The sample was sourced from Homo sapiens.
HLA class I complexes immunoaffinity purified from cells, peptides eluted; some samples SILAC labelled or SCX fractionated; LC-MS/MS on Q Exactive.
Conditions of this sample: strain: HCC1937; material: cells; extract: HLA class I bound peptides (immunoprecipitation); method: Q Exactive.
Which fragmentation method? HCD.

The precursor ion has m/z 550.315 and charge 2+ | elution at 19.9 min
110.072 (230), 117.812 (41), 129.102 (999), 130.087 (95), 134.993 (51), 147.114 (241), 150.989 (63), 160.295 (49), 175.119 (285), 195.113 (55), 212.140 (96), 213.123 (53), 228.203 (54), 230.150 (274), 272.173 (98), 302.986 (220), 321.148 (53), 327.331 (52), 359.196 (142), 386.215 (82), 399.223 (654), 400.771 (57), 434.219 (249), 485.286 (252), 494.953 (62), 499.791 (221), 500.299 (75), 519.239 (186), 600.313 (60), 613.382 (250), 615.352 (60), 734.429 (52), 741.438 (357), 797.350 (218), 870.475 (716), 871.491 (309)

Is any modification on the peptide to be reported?
No modifications to list.

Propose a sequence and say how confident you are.
1) TKEQKVNPR, confident

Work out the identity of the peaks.
175.119 -> y1 | 212.140 -> b2-H2O | 213.123 -> b2-NH3 | 230.150 -> b2 | 272.173 -> y2 | 359.196 -> b3 | 386.215 -> y3 | 485.286 -> y4 | 499.791 -> y8²⁺ | 613.382 -> y5 | 615.352 -> b5 | 741.438 -> y6 | 870.475 -> y7

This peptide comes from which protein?
Arginine--tRNA ligase, cytoplasmic (RARS1, P54136), residues 127 to 135.

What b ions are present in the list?
b2, b3 and b5.